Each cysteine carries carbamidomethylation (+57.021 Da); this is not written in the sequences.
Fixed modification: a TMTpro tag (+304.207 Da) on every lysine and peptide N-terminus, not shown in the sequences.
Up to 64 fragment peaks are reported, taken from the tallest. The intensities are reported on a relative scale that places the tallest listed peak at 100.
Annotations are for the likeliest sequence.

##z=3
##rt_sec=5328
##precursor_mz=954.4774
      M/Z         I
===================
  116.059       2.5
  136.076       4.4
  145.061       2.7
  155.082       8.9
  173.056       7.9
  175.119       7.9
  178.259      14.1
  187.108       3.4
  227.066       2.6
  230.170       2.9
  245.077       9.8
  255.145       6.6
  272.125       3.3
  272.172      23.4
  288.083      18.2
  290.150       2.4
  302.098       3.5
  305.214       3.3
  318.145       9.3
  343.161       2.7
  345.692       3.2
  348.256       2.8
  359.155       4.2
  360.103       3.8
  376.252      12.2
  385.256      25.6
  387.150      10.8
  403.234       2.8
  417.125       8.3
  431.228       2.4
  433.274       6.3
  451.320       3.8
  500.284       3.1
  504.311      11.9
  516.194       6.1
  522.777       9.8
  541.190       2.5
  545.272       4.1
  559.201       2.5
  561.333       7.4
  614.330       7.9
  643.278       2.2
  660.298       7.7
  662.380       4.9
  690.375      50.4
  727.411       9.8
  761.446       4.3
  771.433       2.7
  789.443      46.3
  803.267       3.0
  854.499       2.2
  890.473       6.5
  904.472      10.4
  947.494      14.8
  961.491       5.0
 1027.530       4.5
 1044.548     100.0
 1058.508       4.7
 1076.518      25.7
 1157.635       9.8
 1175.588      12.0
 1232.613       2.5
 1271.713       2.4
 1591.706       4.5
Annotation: y1+ at 175.119, y2+ at 272.172, y3+ at 385.256, y4+ at 500.284, y5+ at 614.330, y6+ at 727.411, y7+ at 890.473, y8+ at 947.494, y9+ at 1044.548, y9++ at 522.777, y10+ at 1157.635, b1+ at 376.252, b2+ at 433.274, b3+ at 504.311, b4+ at 561.333, b5+ at 690.375, b6+ at 789.443, b7+ at 904.472, b8+ at 961.491, b9+ at 1076.518, b10+ at 1175.588, b11+ at 1232.613, b14+ at 1591.706, y2-NH3+ at 255.145, y9-NH3+ at 1027.530, b6-H2O+ at 771.433, b9-H2O+ at 1058.508, a1+ at 348.256, a5+ at 662.380, a6+ at 761.446, N[Deamidated]G-CO internal at 145.061, PG internal at 155.082, N[Deamidated]G internal at 173.056, DE-H2O internal at 227.066, DE internal at 245.077, VN[Deamidated]G internal at 272.125, N[Deamidated]GD internal at 288.083, GDE internal at 302.098, PGY internal at 318.145, LND internal at 343.161, DED internal at 360.103, VN[Deamidated]GD internal at 387.150, GDED internal at 417.125, LPGY internal at 431.228, PGYLN internal at 545.272, PGYLND internal at 660.298, immonium Y at 136.076, tag ion at 305.214
Peptide: AGAGEVN[Deamidated]GDVGDEDLLPGYLNDIPR [confident, 99%]
PTMs: deamidation on N7
Chemical formula: C117[13C]7H194N30[15N]2O45
Precursor mass error: +1.8 ppm
Intensity explained: 90%
Bond coverage: 22 of 24
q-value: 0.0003
Protein match: Kelch-like protein 41 (Klhl41, A2AUC9)
Residues: 273-297
Organism: Mus musculus
Stretches of unproven order: D12-D14

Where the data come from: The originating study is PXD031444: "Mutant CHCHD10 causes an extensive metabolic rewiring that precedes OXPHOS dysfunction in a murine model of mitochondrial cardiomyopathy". Species of origin: Mus musculus. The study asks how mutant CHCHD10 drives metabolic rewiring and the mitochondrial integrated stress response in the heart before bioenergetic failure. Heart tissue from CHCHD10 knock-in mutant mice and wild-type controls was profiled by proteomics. Sample conditions: material: heart. Protease: trypsin. Which instrument and fragmentation? Orbitrap Fusion Lumos and HCD.